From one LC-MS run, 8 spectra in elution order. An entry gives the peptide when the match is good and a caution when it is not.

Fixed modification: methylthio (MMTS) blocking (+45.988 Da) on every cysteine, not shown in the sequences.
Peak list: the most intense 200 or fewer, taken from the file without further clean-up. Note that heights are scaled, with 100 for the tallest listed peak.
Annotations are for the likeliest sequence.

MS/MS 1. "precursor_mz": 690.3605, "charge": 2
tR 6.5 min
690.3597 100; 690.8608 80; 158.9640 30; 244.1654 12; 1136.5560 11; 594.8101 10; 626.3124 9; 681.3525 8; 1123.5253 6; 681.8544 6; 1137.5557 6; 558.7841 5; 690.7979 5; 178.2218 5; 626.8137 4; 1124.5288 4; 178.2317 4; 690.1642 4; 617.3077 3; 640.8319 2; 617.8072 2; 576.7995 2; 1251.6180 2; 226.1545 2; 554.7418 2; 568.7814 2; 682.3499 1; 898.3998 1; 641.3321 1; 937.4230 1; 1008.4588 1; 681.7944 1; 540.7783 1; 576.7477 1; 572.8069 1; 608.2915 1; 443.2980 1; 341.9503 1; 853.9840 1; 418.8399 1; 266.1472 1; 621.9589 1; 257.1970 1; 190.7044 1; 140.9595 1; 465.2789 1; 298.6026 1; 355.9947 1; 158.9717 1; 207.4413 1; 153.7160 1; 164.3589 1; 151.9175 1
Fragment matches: 244.1654 (y2) | 443.2980 (y4) | 1123.5253 (y10) | 1251.6180 (y11) | 626.3124 (y11^2+) | 257.1970 (b2) | 937.4230 (b8) | 1008.4588 (b9) | 1136.5560 (b10) | 568.7814 (b10^2+) | 617.3077 (b11^2+) | 226.1545 (y2-H2O) | 681.3525 (prec-H2O^2+) | 690.3597 (prec^2+) | 617.8072 (b11^2+ iso1) | 626.8137 (y11^2+ iso1) | 681.8544 (prec-H2O^2+ iso1) | 682.3499 (prec-H2O^2+ iso2) | 690.8608 (prec^2+ iso1) | 1124.5288 (y10 iso1) | 1137.5557 (b10 iso1)
Candidate peptides:
* KKAEEEAEAKPK, carrying a sodium ion in place of a proton (+21.982 Da) at an undetermined site [good, 90%]

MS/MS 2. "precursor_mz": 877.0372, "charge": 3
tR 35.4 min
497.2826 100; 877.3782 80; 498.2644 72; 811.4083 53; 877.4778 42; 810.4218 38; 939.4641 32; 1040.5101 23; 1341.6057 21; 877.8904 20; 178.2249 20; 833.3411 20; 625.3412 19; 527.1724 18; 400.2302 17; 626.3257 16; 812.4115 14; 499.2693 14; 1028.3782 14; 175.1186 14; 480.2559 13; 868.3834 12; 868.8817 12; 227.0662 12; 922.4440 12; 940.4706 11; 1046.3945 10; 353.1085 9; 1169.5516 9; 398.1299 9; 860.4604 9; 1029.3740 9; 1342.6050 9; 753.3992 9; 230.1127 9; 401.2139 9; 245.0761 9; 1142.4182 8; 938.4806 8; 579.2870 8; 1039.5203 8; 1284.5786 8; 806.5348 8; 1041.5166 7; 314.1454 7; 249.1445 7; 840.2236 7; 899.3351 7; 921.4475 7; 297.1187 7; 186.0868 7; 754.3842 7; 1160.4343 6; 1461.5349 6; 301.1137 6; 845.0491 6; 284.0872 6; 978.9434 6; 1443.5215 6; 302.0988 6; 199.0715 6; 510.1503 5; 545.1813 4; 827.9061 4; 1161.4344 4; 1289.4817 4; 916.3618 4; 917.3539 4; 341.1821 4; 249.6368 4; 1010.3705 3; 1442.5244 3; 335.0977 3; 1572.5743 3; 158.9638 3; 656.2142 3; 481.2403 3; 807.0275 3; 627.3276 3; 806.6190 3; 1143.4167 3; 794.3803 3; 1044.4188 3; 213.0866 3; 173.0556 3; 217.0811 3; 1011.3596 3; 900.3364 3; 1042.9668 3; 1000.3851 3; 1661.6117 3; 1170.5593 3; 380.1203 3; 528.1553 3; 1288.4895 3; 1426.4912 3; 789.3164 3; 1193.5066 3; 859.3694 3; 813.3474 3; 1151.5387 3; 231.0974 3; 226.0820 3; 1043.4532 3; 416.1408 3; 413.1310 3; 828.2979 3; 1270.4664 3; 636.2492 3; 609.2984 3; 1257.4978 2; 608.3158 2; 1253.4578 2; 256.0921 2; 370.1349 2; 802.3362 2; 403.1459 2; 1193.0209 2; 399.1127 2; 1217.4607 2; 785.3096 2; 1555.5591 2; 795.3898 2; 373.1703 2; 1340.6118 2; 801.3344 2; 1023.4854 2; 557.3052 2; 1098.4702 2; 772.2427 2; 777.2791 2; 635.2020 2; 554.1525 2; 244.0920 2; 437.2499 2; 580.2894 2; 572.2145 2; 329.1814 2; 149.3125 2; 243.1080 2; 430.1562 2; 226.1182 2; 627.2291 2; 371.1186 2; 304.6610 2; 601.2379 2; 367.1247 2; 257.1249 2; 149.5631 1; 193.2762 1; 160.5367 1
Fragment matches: 175.1186 (y1) | 401.2139 (y3) | 498.2644 (y4) | 249.6368 (y4^2+) | 626.3257 (y5) | 754.3842 (y6) | 811.4083 (y7) | 939.4641 (y8) | 1040.5101 (y9) | 1169.5516 (y10) | 1284.5786 (y11) | 1341.6057 (y12) | 1042.9668 (y18^2+) | 1193.0209 (y21^2+) | 245.0761 (b2) | 302.0988 (b3) | 416.1408 (b4) | 545.1813 (b5) | 917.3539 (b8) | 1046.3945 (b9) | 1160.4343 (b10) | 1288.4895 (b11) | 480.2559 (y4-H2O) | 481.2403 (y4-NH3) | 609.2984 (y5-NH3) | 794.3803 (y7-NH3) | 922.4440 (y8-NH3) | 1023.4854 (y9-NH3) | 1151.5387 (y10-H2O) | 1098.4702 (y19-H2O^2+) | 227.0662 (b2-H2O) | 284.0872 (b3-H2O) | 398.1299 (b4-H2O) | 399.1127 (b4-NH3) | 527.1724 (b5-H2O) | 528.1553 (b5-NH3) | 656.2142 (b6-H2O) | 899.3351 (b8-H2O) | 1028.3782 (b9-H2O) | 1142.4182 (b10-H2O) | 1442.5244 (b13-H2O) | 1443.5215 (b13-NH3) | 217.0811 (a2) | 173.0556 (int DG) | 186.0868 (int QG) | 213.0866 (int ET-H2O) | 226.0820 (int NE-H2O) | 226.1182 (int QP) | 230.1127 (int TQ) | 231.0974 (int ET) | 243.1080 (int NQ) | 244.0920 (int NE) | 257.1249 (int QQ) | 301.1137 (int GNE) | 314.1454 (int QGQ) | 373.1703 (int EDK) | 403.1459 (int GDET) | 430.1562 (int GNEE) | 499.2693 (y4 iso1) | 627.3276 (y5 iso1) | 795.3898 (y7-NH3 iso1) | 812.4115 (y7 iso1) | 900.3364 (b8-H2O iso1) | 940.4706 (y8 iso1) | 1029.3740 (b9-H2O iso1) | 1041.5166 (y9 iso1) | 1143.4167 (b10-H2O iso1) | 1161.4344 (b10 iso1) | 1170.5593 (y10 iso1) | 1289.4817 (b11 iso1) | 1342.6050 (y12 iso1)
Candidate peptides:
* EDGNEEDKENQGDETQGQQPPQ(+0.98)R [fair, 80%]
* EDGNEEDKENQGDETQGQQ(+0.98)PPQR [speculative, 15%]
Positional isomers that this scan does not fully resolve.

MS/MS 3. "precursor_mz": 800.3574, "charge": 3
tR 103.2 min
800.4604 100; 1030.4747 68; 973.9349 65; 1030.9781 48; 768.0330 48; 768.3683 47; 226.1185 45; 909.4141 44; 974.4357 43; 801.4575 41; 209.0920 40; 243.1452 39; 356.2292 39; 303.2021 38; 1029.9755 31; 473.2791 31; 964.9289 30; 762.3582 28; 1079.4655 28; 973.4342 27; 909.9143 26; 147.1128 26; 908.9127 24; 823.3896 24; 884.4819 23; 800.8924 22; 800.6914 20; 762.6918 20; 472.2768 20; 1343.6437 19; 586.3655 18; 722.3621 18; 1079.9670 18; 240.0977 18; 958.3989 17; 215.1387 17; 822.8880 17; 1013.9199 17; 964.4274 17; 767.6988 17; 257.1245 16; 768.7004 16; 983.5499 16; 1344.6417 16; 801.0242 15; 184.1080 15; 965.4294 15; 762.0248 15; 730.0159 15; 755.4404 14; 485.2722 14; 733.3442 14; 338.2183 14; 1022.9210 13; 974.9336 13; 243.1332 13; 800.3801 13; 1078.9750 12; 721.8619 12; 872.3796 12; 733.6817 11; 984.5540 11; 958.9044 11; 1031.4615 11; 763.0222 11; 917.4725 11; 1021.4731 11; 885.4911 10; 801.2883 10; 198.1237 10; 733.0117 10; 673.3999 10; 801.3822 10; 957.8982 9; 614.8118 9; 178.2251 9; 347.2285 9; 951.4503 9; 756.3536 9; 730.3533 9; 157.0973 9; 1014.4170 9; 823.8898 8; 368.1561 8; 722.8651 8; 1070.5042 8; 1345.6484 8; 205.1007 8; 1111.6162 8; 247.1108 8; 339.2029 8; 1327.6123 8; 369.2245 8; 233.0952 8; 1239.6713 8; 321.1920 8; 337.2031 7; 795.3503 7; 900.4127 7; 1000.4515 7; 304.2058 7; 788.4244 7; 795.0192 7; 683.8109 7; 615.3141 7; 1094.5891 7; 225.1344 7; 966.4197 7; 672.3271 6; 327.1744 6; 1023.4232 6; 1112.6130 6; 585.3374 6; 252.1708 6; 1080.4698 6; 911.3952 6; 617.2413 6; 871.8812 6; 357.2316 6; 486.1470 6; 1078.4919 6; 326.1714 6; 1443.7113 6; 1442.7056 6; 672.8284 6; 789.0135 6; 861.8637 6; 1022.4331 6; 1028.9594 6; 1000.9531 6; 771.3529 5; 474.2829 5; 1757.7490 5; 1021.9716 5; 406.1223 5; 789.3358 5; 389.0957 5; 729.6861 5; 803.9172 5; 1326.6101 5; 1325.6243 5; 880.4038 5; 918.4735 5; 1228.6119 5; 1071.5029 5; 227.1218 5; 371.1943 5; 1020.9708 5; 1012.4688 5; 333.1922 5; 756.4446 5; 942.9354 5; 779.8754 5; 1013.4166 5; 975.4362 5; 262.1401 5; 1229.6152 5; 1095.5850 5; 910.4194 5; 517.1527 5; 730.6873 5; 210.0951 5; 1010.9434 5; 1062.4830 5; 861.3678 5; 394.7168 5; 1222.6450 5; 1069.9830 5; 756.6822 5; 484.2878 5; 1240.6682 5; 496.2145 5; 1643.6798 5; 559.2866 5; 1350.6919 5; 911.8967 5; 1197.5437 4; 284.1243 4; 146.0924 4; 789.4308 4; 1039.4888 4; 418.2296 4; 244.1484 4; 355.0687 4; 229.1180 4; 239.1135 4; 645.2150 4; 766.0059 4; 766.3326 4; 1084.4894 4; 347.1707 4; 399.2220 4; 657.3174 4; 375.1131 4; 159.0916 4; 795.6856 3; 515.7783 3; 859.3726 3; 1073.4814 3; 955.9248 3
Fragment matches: 147.1128 (y1) | 303.2021 (y3) | 418.2296 (y4) | 673.3999 (y6) | 337.2031 (y6^2+) | 788.4244 (y7) | 394.7168 (y7^2+) | 917.4725 (y8) | 515.7783 (y9^2+) | 1326.6101 (y11) | 871.8812 (y15^2+) | 957.8982 (y17^2+) | 1022.4331 (y18^2+) | 1078.9750 (y19^2+) | 243.1452 (b2) | 356.2292 (b3) | 485.2722 (b4) | 657.3174 (b6) | 859.3726 (b8) | 1073.4814 (b10) | 1228.6119 (y11-H3PO4) | 614.8118 (y11-H3PO4^2+) | 1343.6437 (y12-H3PO4) | 672.3271 (y12-H3PO4^2+) | 1442.7056 (y13-H3PO4) | 721.8619 (y13-H3PO4^2+) | 822.8880 (y15-H3PO4^2+) | 880.4038 (y16-H3PO4^2+) | 908.9127 (y17-H3PO4^2+) | 973.4342 (y18-H3PO4^2+) | 1013.4166 (y18-H2O^2+) | 1013.9199 (y18-NH3^2+) | 1029.9755 (y19-H3PO4^2+) | 225.1344 (b2-H2O) | 226.1185 (b2-NH3) | 338.2183 (b3-H2O) | 339.2029 (b3-NH3) | 767.6988 (prec-H3PO4^3+) | 371.1943 (int VDGV) | 375.1131 (int GDSD) | 227.1218 (b2-NH3 iso1) | 244.1484 (b2 iso1) | 304.2058 (y3 iso1) | 357.2316 (b3 iso1) | 615.3141 (y11-H3PO4^2+ iso1) | 672.8284 (y12-H3PO4^2+ iso1) | 722.3621 (y13-H3PO4^2+ iso1) | 722.8651 (y13-H3PO4^2+ iso2) | 789.4308 (y7 iso1) | 823.3896 (y15-H3PO4^2+ iso1) | 823.8898 (y15-H3PO4^2+ iso2) | 872.3796 (y15^2+ iso1) | 909.4141 (y17-H3PO4^2+ iso1) | 909.9143 (y17-H3PO4^2+ iso2) | 910.4194 (y17-H3PO4^2+ iso3) | 918.4735 (y8 iso1) | 958.3989 (y17^2+ iso1) | 958.9044 (y17^2+ iso2) | 1014.4170 (y18-NH3^2+ iso1) | 1030.4747 (y19-H3PO4^2+ iso1) | 1030.9781 (y19-H3PO4^2+ iso2) | 1229.6152 (y11-H3PO4 iso1) | 1327.6123 (y11 iso1) | 1344.6417 (y12-H3PO4 iso1) | 1345.6484 (y12-H3PO4 iso2) | 1443.7113 (y13-H3PO4 iso1)
Candidate peptides:
* NKLEGDSDVDS(+79.97)ELEDRVDGVK [good, 90%]
Elemental formula: C94H156N27O44P
Calculated mass: 2398.0537 Da
Bond coverage: 13 of 20
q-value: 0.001

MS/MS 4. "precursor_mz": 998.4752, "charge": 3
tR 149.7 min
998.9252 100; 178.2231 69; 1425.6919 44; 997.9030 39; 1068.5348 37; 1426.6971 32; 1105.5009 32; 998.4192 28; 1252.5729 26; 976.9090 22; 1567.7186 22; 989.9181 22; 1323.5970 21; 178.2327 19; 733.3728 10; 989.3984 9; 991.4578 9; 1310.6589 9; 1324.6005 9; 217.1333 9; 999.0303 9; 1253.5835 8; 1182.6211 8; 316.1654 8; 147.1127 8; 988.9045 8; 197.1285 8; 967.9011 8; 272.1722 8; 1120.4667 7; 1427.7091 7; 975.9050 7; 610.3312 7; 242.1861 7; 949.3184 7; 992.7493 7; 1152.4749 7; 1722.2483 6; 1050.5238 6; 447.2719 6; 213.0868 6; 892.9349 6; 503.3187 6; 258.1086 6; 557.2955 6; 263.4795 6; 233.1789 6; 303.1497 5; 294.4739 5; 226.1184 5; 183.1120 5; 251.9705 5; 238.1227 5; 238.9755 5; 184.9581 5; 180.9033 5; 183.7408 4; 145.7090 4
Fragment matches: 147.1127 (y1) | 503.3187 (y4) | 733.3728 (y6) | 991.4578 (y8) | 1105.5009 (y9) | 1252.5729 (y10) | 1323.5970 (y11) | 1567.7186 (y13) | 197.1285 (b2) | 447.2719 (b4) | 610.3312 (b5) | 1068.5348 (b9) | 1310.6589 (b11) | 1425.6919 (b12) | 1050.5238 (b9-H2O) | 213.0868 (int DP) | 242.1861 (int LK) | 316.1654 (int PFA) | 1253.5835 (y10 iso1) | 1324.6005 (y11 iso1) | 1426.6971 (b12 iso1) | 1427.7091 (b12 iso2)
Candidate peptides:
* VPLHYLDTELEDPFAFNEEDDDLKK picked at isotope +1 [firm, 99%]
Elemental formula: C135H198N30O47
Calculated mass: 2991.4026 Da
Bond coverage: 13 of 24
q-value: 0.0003

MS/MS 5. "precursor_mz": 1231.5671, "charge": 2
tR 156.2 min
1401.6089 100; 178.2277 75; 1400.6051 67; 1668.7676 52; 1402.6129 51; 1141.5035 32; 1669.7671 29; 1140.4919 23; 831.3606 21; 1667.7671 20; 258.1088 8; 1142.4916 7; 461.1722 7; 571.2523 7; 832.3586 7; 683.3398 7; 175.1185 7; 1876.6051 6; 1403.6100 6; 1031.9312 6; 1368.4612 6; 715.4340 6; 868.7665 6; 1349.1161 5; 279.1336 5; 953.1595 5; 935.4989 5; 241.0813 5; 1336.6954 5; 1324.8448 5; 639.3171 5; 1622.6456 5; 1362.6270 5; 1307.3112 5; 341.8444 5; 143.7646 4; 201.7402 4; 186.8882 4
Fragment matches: 175.1185 (y1) | 461.1722 (y3) | 831.3606 (y7) | 1140.4919 (y10) | 1400.6051 (y12) | 1667.7671 (y15) | 258.1088 (int DAA) | 832.3586 (y7 iso1) | 1141.5035 (y10 iso1) | 1401.6089 (y12 iso1) | 1402.6129 (y12 iso2) | 1403.6100 (y12 iso3) | 1668.7676 (y15 iso1) | 1669.7671 (y15 iso2)
Candidate peptides:
* LFQEEFPGIPYPPDAAVECHR picked at isotope +1 [good, 90%]
Elemental formula: C112H161N27O32S2
Calculated mass: 2460.1242 Da
Bond coverage: 6 of 20
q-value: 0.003

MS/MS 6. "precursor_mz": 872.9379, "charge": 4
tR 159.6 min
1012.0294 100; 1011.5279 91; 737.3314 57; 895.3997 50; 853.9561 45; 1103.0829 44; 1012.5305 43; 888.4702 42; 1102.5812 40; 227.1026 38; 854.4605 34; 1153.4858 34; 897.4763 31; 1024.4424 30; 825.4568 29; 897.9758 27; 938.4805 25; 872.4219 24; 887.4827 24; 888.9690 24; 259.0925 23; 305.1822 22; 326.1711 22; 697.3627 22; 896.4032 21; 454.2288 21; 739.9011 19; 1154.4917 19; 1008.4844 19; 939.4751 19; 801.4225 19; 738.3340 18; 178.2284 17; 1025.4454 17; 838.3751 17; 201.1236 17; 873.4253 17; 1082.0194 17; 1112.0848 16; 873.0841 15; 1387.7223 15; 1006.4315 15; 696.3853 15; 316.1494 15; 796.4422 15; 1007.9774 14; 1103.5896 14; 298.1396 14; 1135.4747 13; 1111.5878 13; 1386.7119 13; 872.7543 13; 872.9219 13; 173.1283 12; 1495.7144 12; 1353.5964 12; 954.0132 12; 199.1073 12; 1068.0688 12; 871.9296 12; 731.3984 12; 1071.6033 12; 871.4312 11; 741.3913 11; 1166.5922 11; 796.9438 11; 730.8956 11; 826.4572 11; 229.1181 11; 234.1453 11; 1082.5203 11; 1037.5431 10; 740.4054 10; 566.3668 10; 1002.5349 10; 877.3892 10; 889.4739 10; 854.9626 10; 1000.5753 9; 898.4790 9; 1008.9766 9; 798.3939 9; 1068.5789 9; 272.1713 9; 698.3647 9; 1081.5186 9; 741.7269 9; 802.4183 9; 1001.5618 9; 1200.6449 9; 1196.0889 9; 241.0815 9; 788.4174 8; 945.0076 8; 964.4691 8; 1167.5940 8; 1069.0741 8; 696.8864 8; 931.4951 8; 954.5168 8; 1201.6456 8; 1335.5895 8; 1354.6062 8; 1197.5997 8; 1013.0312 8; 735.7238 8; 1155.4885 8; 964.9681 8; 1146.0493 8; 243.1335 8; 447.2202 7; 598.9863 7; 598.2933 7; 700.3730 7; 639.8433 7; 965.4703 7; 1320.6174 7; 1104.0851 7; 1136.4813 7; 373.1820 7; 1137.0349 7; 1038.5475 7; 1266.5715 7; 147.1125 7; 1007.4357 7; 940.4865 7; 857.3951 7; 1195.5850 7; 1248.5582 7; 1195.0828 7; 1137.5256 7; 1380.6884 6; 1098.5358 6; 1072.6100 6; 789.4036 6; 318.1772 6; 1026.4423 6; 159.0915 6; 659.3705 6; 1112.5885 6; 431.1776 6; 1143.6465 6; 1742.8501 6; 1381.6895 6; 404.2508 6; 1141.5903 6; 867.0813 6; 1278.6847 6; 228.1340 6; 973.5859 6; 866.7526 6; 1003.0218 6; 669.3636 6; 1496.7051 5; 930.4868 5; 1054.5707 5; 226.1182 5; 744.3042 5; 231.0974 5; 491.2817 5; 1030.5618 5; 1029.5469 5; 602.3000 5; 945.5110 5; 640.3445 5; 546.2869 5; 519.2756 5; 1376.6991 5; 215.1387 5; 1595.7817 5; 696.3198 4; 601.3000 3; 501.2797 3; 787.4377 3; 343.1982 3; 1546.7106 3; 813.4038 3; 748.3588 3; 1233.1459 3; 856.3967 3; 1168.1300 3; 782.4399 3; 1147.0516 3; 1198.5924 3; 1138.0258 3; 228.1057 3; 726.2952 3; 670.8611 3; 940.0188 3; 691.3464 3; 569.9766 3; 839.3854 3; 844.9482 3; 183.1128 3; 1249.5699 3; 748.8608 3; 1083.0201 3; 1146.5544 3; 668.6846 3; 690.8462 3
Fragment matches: 147.1125 (y1) | 234.1453 (y2) | 305.1822 (y3) | 404.2508 (y4) | 491.2817 (y5) | 737.3314 (y7) | 838.3751 (y8) | 895.3997 (y9) | 1024.4424 (y10) | 1153.4858 (y11) | 1266.5715 (y12) | 1353.5964 (y13) | 373.1820 (b3) | 598.2933 (b5) | 697.3627 (b6) | 825.4568 (b7) | 1278.6847 (b11) | 639.8433 (b11^2+) | 696.3853 (b12^2+) | 739.9011 (b13^2+) | 796.4422 (b14^2+) | 853.9561 (b15^2+) | 897.4763 (b16^2+) | 954.0132 (b17^2+) | 1011.5279 (b18^2+) | 1068.0688 (b19^2+) | 1111.5878 (b20^2+) | 741.3913 (b20^3+) | 1168.1300 (b21^2+) | 877.3892 (y9-H2O) | 1006.4315 (y10-H2O) | 1135.4747 (y11-H2O) | 1248.5582 (y12-H2O) | 1335.5895 (y13-H2O) | 730.8956 (b13-H2O^2+) | 787.4377 (b14-H2O^2+) | 844.9482 (b15-H2O^2+) | 888.4702 (b16-H2O^2+) | 945.0076 (b17-H2O^2+) | 1003.0218 (b18-NH3^2+) | 1102.5812 (b20-H2O^2+) | 669.3636 (a6) | 173.1283 (int LS-CO) | 183.1128 (int LS-H2O) | 199.1073 (int TP) | 201.1236 (int LS) | 215.1387 (int LE-CO) | 226.1182 (int PQ) | 227.1026 (int EP) | 228.1340 (int QV) | 229.1181 (int LD) | 231.0974 (int EE-CO) | 241.0815 (int EE-H2O) | 243.1335 (int LE) | 259.0925 (int EE) | 298.1396 (int DLS-H2O) | 316.1494 (int DLS) | 431.1776 (int DSLD) | 454.2288 (int EPQV) | 228.1057 (int EP iso1) | 640.3445 (b11^2+ iso1) | 696.8864 (b12^2+ iso1) | 698.3647 (b6 iso1) | 731.3984 (b13-H2O^2+ iso1) | 738.3340 (y7 iso1) | 740.4054 (b13^2+ iso1) | 741.7269 (b20^3+ iso1) | 796.9438 (b14^2+ iso1) | 826.4572 (b7 iso1) | 839.3854 (y8 iso1) | 854.4605 (b15^2+ iso1) | 854.9626 (b15^2+ iso2) | 888.9690 (b16-H2O^2+ iso1) | 889.4739 (b16-H2O^2+ iso2) | 896.4032 (y9 iso1) | 897.9758 (b16^2+ iso1) | 898.4790 (b16^2+ iso2) | 945.5110 (b17-H2O^2+ iso1) | 954.5168 (b17^2+ iso1) | 1007.4357 (y10-H2O iso1) | 1012.0294 (b18^2+ iso1) | 1012.5305 (b18^2+ iso2) | 1013.0312 (b18^2+ iso3) | 1025.4454 (y10 iso1) | 1026.4423 (y10 iso2) | 1068.5789 (b19^2+ iso1) | 1069.0741 (b19^2+ iso2) | 1103.0829 (b20-H2O^2+ iso1) | 1103.5896 (b20-H2O^2+ iso2) | 1104.0851 (b20-H2O^2+ iso3) | 1112.0848 (b20^2+ iso1) | 1112.5885 (b20^2+ iso2) | 1136.4813 (y11-H2O iso1) | 1154.4917 (y11 iso1) | 1155.4885 (y11 iso2) | 1249.5699 (y12-H2O iso1) | 1354.6062 (y13 iso1)
Candidate peptides:
* SREPQVKPQLDLSIDSLDLSLEEGTPCSVASK picked at isotope +1 [firm, 99%]
Elemental formula: C147H247N39O54S2
Calculated mass: 3486.7222 Da
Bond coverage: 24 of 31
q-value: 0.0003

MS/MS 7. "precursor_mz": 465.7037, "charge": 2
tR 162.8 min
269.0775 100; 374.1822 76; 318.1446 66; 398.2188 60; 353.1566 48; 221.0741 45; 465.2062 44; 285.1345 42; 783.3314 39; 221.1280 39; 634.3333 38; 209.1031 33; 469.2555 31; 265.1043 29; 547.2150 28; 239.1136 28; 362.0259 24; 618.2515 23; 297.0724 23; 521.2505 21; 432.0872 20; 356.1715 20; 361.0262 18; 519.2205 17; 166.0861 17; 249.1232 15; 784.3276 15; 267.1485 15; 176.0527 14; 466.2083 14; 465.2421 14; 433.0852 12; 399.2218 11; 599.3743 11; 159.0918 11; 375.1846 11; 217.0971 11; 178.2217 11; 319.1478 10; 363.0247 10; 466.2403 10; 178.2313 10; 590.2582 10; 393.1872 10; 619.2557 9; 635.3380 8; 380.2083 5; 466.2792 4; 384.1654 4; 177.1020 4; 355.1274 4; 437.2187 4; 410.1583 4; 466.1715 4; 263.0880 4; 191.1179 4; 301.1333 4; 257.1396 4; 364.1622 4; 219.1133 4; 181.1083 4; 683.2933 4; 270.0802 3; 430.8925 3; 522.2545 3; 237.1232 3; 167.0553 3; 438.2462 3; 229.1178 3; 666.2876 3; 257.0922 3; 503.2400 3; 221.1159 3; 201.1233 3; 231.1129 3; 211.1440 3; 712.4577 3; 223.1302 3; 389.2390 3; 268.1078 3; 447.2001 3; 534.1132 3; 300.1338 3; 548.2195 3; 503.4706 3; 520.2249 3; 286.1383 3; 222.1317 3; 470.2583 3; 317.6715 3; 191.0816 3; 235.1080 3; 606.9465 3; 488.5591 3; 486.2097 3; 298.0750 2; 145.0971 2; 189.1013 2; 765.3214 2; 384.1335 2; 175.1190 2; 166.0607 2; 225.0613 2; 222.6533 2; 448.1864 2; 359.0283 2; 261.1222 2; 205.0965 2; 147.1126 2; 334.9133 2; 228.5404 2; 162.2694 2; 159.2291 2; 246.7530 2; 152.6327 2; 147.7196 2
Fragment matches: 166.0861 (y1) | 237.1232 (y2) | 374.1822 (y3) | 521.2505 (y4) | 634.3333 (y5) | 317.6715 (y5^2+) | 783.3314 (y6) | 297.0724 (b2) | 410.1583 (b3) | 765.3214 (b6) | 219.1133 (y2-H2O) | 356.1715 (y3-H2O) | 503.2400 (y4-H2O) | 269.0775 (a2) | 398.2188 (int LFH) | 469.2555 (int LFHA) | 547.2150 (int CLFH) | 270.0802 (a2 iso1) | 298.0750 (b2 iso1) | 375.1846 (y3 iso1) | 399.2218 (int LFH iso1) | 470.2583 (int LFHA iso1) | 522.2545 (y4 iso1) | 548.2195 (int CLFH iso1) | 635.3380 (y5 iso1) | 784.3276 (y6 iso1)
Candidate peptides:
* FCLFHAF [firm, 99%]
Elemental formula: C46H59N9O8S2
Calculated mass: 929.3928 Da
Bond coverage: 6 of 6
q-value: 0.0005

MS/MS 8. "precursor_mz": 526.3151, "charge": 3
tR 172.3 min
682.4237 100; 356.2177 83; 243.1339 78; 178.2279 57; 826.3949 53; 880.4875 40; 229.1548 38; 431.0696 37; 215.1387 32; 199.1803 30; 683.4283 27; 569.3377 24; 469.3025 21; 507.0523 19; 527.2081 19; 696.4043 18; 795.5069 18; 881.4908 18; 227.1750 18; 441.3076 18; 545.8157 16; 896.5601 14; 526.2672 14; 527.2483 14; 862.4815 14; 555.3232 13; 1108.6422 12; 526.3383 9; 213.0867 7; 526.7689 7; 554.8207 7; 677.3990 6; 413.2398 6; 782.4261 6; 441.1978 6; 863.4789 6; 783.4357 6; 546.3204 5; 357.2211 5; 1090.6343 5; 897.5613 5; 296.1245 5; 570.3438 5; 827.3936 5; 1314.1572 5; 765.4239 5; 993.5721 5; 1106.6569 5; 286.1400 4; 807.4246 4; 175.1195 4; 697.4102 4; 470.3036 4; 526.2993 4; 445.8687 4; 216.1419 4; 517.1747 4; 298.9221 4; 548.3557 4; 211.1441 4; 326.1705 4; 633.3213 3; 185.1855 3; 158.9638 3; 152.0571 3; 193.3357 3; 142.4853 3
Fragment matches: 229.1548 (y2) | 413.2398 (y4) | 569.3377 (y5) | 682.4237 (y6) | 795.5069 (y7) | 896.5601 (y8) | 1108.6422 (y10) | 554.8207 (y10^2+) | 243.1339 (b2) | 356.2177 (b3) | 469.3025 (b4) | 782.4261 (b7) | 211.1441 (y2-H2O) | 993.5721 (y9-H2O) | 1090.6343 (y10-H2O) | 545.8157 (y10-H2O^2+) | 215.1387 (a2) | 441.3076 (a4) | 199.1803 (int LL-CO) | 213.0867 (int PD) | 227.1750 (int LL) | 326.1705 (int LPD) | 696.4043 (int PDTLLR) | 216.1419 (a2 iso1) | 357.2211 (b3 iso1) | 470.3036 (b4 iso1) | 546.3204 (y10-H2O^2+ iso1) | 570.3438 (y5 iso1) | 683.4283 (y6 iso1) | 697.4102 (int PDTLLR iso1) | 783.4357 (b7 iso1) | 897.5613 (y8 iso1)
Candidate peptides:
* LELLPDTLLRPSPL [firm, 99%]
Elemental formula: C73H125N17O21
Calculated mass: 1575.9236 Da
Bond coverage: 9 of 13
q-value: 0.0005

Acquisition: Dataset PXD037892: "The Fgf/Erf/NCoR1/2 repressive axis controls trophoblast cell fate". Species of origin: Mus musculus. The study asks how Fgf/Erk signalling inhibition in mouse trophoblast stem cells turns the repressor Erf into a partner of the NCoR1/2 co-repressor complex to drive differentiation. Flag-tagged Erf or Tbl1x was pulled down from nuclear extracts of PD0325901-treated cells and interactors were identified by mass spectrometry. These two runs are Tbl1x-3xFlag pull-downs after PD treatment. Experimental condition: strain: TSGFP trophoblast stem cell line; material: trophoblast stem cells; genotype: Tbl1x-3xFlag overexpression; treatment: PD0325901; dose: 3 µM; extract: anti-FLAG co-immunoprecipitation of nuclear extract, on-bead digest; method: Orbitrap Fusion Lumos. The enzyme used for digestion was trypsin. Note that fragmentation was by HCD.